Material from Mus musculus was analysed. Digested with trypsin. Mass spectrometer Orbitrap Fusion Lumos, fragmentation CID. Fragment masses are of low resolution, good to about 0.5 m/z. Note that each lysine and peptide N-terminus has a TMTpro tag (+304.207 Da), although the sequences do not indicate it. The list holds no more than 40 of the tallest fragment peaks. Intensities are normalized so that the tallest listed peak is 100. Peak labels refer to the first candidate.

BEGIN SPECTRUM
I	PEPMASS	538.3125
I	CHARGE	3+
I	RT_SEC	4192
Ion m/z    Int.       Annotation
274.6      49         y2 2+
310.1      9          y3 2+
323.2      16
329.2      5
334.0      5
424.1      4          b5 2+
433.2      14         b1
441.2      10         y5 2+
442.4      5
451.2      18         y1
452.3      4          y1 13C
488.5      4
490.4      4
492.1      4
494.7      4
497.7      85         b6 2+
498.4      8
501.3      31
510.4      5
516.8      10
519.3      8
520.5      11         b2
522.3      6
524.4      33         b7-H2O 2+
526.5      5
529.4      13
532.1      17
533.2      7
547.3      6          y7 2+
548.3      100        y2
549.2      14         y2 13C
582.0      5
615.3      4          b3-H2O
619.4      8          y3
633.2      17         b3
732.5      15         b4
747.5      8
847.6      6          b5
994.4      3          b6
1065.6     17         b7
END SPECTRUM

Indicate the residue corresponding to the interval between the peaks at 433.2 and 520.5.
The match is serine (S): gap 87.3, residue mass 87.0.

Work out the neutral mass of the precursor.
It comes to 1611.916 Da, via (m/z − 1.00728) × 3.

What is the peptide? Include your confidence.
QSLVDM(ox)APK [99%]